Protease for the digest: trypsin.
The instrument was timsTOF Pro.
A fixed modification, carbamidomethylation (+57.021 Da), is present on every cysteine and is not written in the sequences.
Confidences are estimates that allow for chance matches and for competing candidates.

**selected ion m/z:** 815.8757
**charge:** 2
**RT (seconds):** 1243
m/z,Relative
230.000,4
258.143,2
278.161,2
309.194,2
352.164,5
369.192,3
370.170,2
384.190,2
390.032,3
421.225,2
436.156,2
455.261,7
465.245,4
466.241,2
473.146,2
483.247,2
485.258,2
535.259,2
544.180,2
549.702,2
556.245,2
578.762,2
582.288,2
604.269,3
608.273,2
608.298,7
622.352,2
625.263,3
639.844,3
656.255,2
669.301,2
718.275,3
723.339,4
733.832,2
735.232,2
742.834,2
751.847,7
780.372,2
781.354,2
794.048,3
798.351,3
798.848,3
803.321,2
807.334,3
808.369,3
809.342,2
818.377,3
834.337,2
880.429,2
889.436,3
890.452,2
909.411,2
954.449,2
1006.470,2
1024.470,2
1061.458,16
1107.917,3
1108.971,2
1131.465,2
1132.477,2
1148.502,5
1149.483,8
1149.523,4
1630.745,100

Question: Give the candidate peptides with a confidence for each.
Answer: AGGPSISNSHDNFAEK (confidence 99%)

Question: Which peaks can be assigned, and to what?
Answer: 608.30 y5, 723.34 y6, 1061.46 y9, 1148.50 y10, 751.85 y14²⁺, 780.37 y15²⁺, 370.17 b5, 483.25 b6, 742.83 b15²⁺, 258.14 y2-H2O, 1131.47 y10-NH3, 352.16 b5-H2O, 465.25 b6-H2O, 669.30 b14-H2O²⁺, 733.83 b15-H2O²⁺, 455.26 a6, 1630.75 parent, 1132.48 y10-NH3 13C

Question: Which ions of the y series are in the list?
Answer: y5, y6, y9, y10, y14 and y15.

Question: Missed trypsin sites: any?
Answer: None present.

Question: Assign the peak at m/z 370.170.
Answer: m/z 370.170 is b5: the first 5 residues (AGGPS), charge 1+.

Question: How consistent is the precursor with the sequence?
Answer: The calculated m/z is 815.8764, so the error is -0.9 ppm.